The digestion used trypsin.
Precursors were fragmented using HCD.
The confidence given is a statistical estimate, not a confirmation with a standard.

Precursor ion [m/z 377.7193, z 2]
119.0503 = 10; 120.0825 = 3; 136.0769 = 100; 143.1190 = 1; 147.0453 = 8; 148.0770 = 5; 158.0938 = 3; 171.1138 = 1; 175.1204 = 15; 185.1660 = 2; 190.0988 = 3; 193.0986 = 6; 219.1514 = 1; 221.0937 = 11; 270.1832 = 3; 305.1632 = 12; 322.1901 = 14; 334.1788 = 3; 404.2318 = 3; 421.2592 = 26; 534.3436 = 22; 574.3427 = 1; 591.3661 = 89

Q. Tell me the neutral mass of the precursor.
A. (m/z − 1.00728) × 2 = 753.424 Da.

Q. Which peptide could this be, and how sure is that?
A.
  YGLVFR | very strong

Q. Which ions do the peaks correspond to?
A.
136.0769	immonium Y
591.3661	y5
421.2592	y3
534.3436	y4
175.1204	y1
322.1901	y2
305.1632	y2-17
221.0937	b2
193.0986	a2
404.2318	y3-17
120.0825	immonium F
334.1788	b3
270.1832	int(GLV)
158.0938	y1-17
574.3427	y5-17
171.1138	int(GL)
143.1190	int(GL-28)

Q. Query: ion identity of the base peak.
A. m/z 136.0769 corresponds to immonium Y, i.e. the immonium ion of tyrosine.

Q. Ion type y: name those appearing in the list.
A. y1, y2, y3, y4 and y5.

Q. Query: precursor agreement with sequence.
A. With a calculated m/z of 377.7160, the error comes to +8.9 ppm.

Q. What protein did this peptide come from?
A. Tigger transposable element-derived protein 4 (TIGD4, Q8IY51), residues 140 to 145.